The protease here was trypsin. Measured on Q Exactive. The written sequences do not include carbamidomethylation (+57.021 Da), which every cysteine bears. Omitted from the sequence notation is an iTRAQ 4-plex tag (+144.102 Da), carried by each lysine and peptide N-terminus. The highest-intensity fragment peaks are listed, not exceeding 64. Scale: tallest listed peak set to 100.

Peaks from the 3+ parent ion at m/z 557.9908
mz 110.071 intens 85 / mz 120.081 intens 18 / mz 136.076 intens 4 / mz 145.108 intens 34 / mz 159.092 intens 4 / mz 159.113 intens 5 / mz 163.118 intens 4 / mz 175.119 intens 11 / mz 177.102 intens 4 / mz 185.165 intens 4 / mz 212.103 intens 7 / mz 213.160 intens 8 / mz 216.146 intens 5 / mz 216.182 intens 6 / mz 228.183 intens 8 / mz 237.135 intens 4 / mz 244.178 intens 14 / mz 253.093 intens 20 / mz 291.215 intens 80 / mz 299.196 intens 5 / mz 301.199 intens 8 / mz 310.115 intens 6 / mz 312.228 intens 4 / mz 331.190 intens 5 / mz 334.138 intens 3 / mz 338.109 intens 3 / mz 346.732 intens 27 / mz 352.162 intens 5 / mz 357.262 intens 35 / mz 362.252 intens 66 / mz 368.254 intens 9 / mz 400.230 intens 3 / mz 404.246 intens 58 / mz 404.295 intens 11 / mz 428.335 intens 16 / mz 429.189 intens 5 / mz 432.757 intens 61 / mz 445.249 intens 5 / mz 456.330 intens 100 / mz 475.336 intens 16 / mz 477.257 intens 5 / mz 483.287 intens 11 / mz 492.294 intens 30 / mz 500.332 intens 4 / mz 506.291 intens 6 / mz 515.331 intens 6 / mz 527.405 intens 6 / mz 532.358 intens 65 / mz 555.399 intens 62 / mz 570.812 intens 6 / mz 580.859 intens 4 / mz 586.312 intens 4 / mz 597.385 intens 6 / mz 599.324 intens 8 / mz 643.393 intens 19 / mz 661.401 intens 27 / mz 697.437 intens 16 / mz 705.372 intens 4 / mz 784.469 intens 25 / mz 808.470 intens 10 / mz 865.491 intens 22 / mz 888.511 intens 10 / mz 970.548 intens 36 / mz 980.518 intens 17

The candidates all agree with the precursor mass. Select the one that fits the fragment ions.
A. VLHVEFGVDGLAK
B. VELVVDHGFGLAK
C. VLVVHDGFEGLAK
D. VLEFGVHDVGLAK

C, which is VLVVHDGFEGLAK. The number of matched b and y ions is 8 for A, 7 for B, 18 for C and 8 for D.

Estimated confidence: almost certain, 99%
Annotated peaks: 110.07 -> immonium H; 120.08 -> immonium F; 145.11 -> whole tag; 185.17 -> int. LV-CO; 213.16 -> int. LV; 216.18 -> a1; 237.14 -> int. VH; 244.18 -> b1; 253.09 -> int. HD; 291.22 -> y1; 310.12 -> int. HDG; 312.23 -> int. LVV; 334.14 -> int. GFE; 346.73 -> b5++; 352.16 -> int. VHD; 357.26 -> b2; 362.25 -> y2; 404.25 -> b6++; 428.34 -> a3; 432.76 -> b7++; 456.33 -> b3; 475.34 -> y3; 506.29 -> b8++; 515.33 -> y4-NH3; 527.41 -> a4; 532.36 -> y4; 555.40 -> b4; 570.81 -> b9++; 599.32 -> b10++; 643.39 -> y5-H2O; 661.40 -> y5; 808.47 -> y6; 865.49 -> y7; 980.52 -> y8